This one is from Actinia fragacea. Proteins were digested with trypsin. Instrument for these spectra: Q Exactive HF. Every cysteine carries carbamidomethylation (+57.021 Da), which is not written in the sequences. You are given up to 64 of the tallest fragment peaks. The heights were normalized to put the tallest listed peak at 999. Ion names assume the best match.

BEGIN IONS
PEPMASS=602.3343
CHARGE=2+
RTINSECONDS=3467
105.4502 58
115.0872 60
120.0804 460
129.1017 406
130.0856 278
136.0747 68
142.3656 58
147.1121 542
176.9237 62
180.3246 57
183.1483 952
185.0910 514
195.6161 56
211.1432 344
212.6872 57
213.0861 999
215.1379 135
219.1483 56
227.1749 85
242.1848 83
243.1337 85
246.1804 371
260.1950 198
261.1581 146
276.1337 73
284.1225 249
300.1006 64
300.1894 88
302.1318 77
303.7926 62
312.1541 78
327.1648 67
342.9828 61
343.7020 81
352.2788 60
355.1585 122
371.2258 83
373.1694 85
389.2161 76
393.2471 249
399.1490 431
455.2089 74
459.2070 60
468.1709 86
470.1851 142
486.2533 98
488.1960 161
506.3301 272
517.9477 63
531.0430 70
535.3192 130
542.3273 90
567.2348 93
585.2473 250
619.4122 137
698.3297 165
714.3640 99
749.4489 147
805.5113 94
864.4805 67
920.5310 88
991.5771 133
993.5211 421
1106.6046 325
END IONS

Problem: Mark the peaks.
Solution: 120.0804 [F immonium] | 129.1017 [y1-H2O] | 130.0856 [y1-NH3] | 147.1121 [y1] | 183.1483 [a2] | 211.1432 [b2] | 242.1848 [y2-H2O] | 260.1950 [y2] | 371.2258 [y3-NH3] | 389.2161 [int LFQ] | 455.2089 [b4] | 459.2070 [int IEDT] | 535.3192 [y4] | 749.4489 [y6] | 864.4805 [y7] | 993.5211 [y8] | 1106.6046 [y9]

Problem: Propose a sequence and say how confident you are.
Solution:
* PIEDTLFQLK - almost certain, 99%

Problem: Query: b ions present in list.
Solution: b2 and b4.